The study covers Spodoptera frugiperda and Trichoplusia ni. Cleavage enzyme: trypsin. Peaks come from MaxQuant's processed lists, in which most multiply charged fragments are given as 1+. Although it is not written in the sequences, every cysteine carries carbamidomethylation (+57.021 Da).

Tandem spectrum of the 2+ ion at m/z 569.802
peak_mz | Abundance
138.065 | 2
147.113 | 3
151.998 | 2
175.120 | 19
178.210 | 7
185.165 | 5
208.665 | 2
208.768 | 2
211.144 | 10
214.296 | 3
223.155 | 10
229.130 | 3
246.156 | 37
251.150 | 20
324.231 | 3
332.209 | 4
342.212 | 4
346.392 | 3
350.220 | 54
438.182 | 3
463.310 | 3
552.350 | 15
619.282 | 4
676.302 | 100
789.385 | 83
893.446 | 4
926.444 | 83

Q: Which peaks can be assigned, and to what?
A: y1 +R = 175.120, y2 +A = 246.156, y6 = 619.282, y7 +G = 676.302, y8 +L = 789.385, y9 +H = 926.444, b3 +VLH = 350.220, b4 +L = 463.310, b9 = 893.446, y2-17 = 229.130, b3-18 = 332.209, a2 = 185.165, int(LH-28) = 223.155, int(LH) = 251.150

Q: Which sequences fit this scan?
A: VLHLGSGNDAR
Certainty: secure
Lower-ranked matches: none

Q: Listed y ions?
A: y1, y2, y6, y7, y8 and y9.

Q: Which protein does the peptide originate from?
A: Serine/threonine-protein kinase 10-like (LOC113505713, A0A7E5WVK8, Trichoplusia ni), residues 3 to 13; it is shared, with other genes numbering 1.